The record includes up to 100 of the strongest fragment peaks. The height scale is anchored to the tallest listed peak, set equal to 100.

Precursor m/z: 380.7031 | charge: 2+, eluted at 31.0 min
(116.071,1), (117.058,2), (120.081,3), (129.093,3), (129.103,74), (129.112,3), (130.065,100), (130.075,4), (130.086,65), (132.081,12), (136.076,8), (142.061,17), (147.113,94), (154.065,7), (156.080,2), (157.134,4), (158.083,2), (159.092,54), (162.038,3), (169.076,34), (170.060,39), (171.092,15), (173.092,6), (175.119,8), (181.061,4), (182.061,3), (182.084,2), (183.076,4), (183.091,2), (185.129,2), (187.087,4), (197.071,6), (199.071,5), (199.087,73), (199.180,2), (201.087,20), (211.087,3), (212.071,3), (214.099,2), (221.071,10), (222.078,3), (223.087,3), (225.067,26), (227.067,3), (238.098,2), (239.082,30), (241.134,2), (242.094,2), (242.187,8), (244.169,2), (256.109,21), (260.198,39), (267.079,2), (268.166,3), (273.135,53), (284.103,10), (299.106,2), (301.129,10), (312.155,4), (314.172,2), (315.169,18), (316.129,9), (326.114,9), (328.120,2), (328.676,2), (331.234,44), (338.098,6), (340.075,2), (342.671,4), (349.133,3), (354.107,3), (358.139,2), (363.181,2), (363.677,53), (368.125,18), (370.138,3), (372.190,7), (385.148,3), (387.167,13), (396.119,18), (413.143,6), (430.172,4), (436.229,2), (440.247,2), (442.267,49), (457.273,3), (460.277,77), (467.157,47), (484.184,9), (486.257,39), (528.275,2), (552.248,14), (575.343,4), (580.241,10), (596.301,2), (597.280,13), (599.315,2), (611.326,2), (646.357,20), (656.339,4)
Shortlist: {"NWEALK": "secure, 98%"}
Chemical formula: C35H53N9O10 | Explained intensity: 45% | Precursor neutral mass: 759.392 Da
Marked peaks: 129.103 is y1-18; 130.086 is y1-17; 147.113 is y1; 159.092 is immonium W; 242.187 is y2-18; 260.198 is y2; 273.135 is a2; 284.103 is b2-17; 301.129 is b2; 314.172 is internal EAL; 315.169 is y5-17^2; 331.234 is y3; 372.190 is precursor-17^2; 387.167 is internal WEA; 413.143 is b3-17; 430.172 is b3; 442.267 is y4-18; 460.277 is y4; 484.184 is b4-17; 646.357 is y5

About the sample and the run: Species of origin: Homo sapiens. The digesting enzyme was trypsin. For these spectra the fragmentation method was HCD.